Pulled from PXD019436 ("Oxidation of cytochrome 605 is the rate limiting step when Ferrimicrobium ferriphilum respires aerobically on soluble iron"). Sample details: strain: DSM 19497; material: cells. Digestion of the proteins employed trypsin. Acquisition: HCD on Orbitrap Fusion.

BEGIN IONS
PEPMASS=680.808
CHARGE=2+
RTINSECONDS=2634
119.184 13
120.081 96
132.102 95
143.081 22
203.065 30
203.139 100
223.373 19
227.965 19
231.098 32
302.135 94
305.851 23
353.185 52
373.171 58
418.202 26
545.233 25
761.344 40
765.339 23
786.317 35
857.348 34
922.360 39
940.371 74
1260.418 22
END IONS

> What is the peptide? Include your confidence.
SDVAMYDSAFAAL
Confidence: very high

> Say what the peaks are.
120.08: imm. F
132.10: y1+
143.08: int. AA
203.07: b2+
203.14: y2+
302.14: b3+
373.17: b4+
922.36: b9-H2O+
940.37: b9+

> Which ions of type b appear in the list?
b2, b3, b4 and b9.

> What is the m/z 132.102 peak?
m/z 132.102: y1+, the last residue (L), charge 1+.

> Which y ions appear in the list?
y1 and y2.

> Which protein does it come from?
Phage tail sheath protein (FEAC_28460, A0A0D8FR14), residues 304 to 316.